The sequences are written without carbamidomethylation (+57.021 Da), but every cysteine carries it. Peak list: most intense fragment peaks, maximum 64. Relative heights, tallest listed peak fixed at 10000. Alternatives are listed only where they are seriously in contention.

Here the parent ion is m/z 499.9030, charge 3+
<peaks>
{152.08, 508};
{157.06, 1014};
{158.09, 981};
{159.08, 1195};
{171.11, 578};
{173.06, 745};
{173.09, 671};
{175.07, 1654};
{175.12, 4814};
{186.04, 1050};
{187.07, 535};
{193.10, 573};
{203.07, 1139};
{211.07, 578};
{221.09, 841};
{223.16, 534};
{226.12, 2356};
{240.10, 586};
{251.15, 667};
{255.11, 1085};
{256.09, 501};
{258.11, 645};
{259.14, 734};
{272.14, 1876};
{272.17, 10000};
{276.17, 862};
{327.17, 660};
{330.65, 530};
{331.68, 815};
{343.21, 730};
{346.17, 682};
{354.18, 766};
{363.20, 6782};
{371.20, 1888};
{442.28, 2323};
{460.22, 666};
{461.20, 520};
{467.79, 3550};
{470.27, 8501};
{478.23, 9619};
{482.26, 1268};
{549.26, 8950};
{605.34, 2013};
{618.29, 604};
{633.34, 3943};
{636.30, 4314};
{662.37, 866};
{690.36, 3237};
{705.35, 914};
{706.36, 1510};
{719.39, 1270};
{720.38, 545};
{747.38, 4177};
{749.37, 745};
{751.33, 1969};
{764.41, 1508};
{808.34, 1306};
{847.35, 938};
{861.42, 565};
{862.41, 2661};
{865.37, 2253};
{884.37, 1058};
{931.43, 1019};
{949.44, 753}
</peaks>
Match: DRVVYGGN(deam)SADSTR - 99%
Molecular formula: C60H96N20O25
Calculated mass: 1496.6855 Da
Error: +1.1 ppm
Bond coverage: 12 of 13
Residues whose order the peaks leave open: D1-R2
Fragment annotation: 175.12 -> y1, 276.17 -> y2, 363.20 -> y3, 478.23 -> y4, 549.26 -> y5, 636.30 -> y6, 751.33 -> y7, 808.34 -> y8, 865.37 -> y9, 272.14 -> b2, 371.20 -> b3, 470.27 -> b4, 633.34 -> b5, 690.36 -> b6, 747.38 -> b7, 862.41 -> b8, 949.44 -> b9, 158.09 -> y1-NH3, 259.14 -> y2-NH3, 346.17 -> y3-NH3, 460.22 -> y4-H2O, 461.20 -> y4-NH3, 618.29 -> y6-H2O, 847.35 -> y9-H2O, 255.11 -> b2-NH3, 354.18 -> b3-NH3, 931.43 -> b9-H2O, 343.21 -> a3, 442.28 -> a4, 605.34 -> a5, 719.39 -> a7, 159.08 -> internal-SA, 173.06 -> internal-GN(deam), 175.07 -> internal-N(deam)S-CO, 187.07 -> internal-AD, 193.10 -> internal-YG-CO, 203.07 -> internal-N(deam)S, 221.09 -> internal-YG

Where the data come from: Taxon: Bombyx mori. Conditions of this sample: material: whole animal; time: pupa, day 3 post-pupation; stage: pupa. Digested with trypsin. These are HCD spectra acquired on Orbitrap Exploris 480.